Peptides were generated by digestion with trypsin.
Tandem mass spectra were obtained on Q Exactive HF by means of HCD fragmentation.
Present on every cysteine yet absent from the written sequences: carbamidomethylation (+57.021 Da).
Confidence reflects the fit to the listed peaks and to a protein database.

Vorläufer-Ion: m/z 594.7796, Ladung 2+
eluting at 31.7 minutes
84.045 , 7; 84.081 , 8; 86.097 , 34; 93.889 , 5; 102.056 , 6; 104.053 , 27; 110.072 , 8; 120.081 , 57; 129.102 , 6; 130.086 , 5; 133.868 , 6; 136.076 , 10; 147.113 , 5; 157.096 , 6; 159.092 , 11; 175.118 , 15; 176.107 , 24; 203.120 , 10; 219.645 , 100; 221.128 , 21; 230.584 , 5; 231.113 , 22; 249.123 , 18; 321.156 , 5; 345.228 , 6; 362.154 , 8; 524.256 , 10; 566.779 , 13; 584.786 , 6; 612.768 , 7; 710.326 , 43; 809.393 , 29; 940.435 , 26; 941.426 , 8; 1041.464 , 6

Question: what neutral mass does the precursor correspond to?
1187.545 Da, where the mass equals 2 times (m/z − 1.00728).

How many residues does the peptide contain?
9 residues.

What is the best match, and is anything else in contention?
FTMVGEWYR
Est. probability: 0.99

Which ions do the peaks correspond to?
E-H2O immonium: 84.045
E immonium: 102.056
M immonium: 104.053
F immonium: 120.081
int. VG-CO: 129.102
Y immonium: 136.076
int. VG: 157.096
W immonium: 159.092
y1+: 175.118
a2+: 221.128
b2-H2O+: 231.113
b2+: 249.123
y2-NH3+: 321.156
b3-H2O+: 362.154
y3+: 524.256
y5+: 710.326
y6+: 809.393
y7+: 940.435
y8+: 1041.464